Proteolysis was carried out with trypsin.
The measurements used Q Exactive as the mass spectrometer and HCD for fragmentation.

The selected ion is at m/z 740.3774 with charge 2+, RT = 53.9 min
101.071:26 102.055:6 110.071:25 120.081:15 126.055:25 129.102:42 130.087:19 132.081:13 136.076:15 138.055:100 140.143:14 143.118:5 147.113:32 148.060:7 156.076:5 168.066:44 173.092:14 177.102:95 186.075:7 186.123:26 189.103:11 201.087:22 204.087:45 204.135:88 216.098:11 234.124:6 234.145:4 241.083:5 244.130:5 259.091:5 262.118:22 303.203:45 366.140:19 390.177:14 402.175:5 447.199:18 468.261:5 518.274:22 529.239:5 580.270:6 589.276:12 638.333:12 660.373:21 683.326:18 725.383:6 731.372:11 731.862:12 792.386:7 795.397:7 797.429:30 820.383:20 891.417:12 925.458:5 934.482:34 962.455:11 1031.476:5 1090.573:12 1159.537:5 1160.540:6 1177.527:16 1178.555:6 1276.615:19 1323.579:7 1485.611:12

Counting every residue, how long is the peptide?
14 residues in total.

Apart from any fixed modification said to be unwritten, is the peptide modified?
Modified: yes (carbamidomethylation on the N-terminus).

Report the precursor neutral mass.
Computed: 1478.740 Da. Method: (m/z − 1.00728) × 2.

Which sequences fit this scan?
(cam)-FGQGVHHAASQVGK, high, 90%

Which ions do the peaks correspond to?
ion	m/z
imm. Q	101.071
imm. H	110.071
imm. F	120.081
y1-H2O	129.102
y1-NH3	130.087
y1	147.113
a1	177.102
y2-H2O	186.123
y2	204.135
int. SQ	216.098
a2	234.124
b2	262.118
y3	303.203
b3	390.177
b4	447.199
b5-NH3	529.239
b11-H2O²⁺	580.270
b11²⁺	589.276
y13²⁺	638.333
y7	660.373
b6	683.326
precursor-H2O²⁺	731.372
precursor-NH3²⁺	731.862
a7	792.386
y8	797.429
b7	820.383
b8	891.417
y9	934.482
b9	962.455
b10-H2O	1031.476
y11	1090.573
b11-H2O	1159.537
b11-H2O iso1	1160.540
b12	1276.615